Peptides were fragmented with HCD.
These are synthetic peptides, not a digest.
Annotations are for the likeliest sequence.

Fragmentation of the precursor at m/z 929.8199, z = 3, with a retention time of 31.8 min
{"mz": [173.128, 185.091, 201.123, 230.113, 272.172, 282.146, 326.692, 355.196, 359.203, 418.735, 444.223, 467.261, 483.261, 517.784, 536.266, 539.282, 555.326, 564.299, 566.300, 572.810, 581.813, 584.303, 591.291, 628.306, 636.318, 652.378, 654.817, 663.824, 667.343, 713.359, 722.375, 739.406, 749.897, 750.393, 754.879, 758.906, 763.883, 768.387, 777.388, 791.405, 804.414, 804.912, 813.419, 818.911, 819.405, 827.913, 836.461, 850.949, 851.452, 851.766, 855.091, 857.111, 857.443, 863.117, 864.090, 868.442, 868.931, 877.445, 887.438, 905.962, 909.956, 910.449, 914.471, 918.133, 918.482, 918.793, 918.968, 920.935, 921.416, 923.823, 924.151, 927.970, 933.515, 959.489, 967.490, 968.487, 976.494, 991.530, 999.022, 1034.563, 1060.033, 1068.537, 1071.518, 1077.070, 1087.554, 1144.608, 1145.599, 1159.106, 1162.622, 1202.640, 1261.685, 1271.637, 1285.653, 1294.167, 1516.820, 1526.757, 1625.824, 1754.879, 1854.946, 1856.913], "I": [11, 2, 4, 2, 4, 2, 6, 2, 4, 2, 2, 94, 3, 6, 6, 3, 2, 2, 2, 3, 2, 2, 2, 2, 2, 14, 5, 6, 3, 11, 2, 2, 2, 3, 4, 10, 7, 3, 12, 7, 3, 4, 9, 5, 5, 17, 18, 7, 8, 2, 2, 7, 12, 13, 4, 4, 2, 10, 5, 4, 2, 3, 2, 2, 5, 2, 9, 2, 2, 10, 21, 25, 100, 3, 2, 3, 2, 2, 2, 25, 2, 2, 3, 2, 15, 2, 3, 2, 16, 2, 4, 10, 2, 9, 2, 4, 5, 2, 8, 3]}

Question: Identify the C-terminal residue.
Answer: Residue: arginine (R).

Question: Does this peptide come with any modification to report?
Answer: No, there is none to report.

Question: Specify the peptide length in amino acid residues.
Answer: 27 residues long.

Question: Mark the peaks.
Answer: 173.13 is a2, 185.09 is int PS, 201.12 is b2, 230.11 is int QT, 272.17 is y2, 282.15 is int PSP, 326.69 is y6²⁺, 355.20 is int PSAV, 359.20 is y3, 418.74 is y8²⁺, 467.26 is y9²⁺, 517.78 is y10²⁺, 539.28 is int PSPSAV, 555.33 is y5, 572.81 is y11-H2O²⁺, 581.81 is y11²⁺, 584.30 is int PSAVQT, 591.29 is int PSSYR, 636.32 is b12²⁺, 652.38 is y6, 722.38 is y7-NH3, 739.41 is y7, 749.90 is y15-H2O²⁺, 750.39 is y15-NH3²⁺, 754.88 is b15-H2O²⁺, 758.91 is y15²⁺, 763.88 is b15²⁺, 791.41 is b7, 804.41 is b16-H2O²⁺, 804.91 is b16-NH3²⁺, 813.42 is b16²⁺, 836.46 is y8, 850.95 is y17²⁺, 851.45 is y17²⁺ 13C, 863.12 is y25³⁺, 868.44 is b17-H2O²⁺, 868.93 is b17-NH3²⁺, 877.45 is b17²⁺, 918.97 is b18-H2O²⁺, 923.82 is parent-H2O³⁺, 924.15 is parent-NH3³⁺, 927.97 is b18²⁺, 933.52 is y9, 959.49 is b9, 967.49 is b19-H2O²⁺, 976.49 is b19²⁺, 999.02 is y20²⁺, 1034.56 is y10, 1060.03 is b21-NH3²⁺, 1068.54 is b21²⁺, 1077.07 is y21²⁺, 1087.55 is b10, 1144.61 is y11-H2O, 1145.60 is y11-NH3, 1162.62 is y11, 1261.69 is y12, 1271.64 is b12, 1285.65 is y25-NH3²⁺, 1294.17 is y25²⁺, 1516.82 is y15, 1526.76 is b15, 1625.82 is b16, 1854.95 is b18

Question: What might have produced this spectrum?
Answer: {"SLPSSYRPAQPSPSAVQTPPSPPVSPR": "firm, 99%"}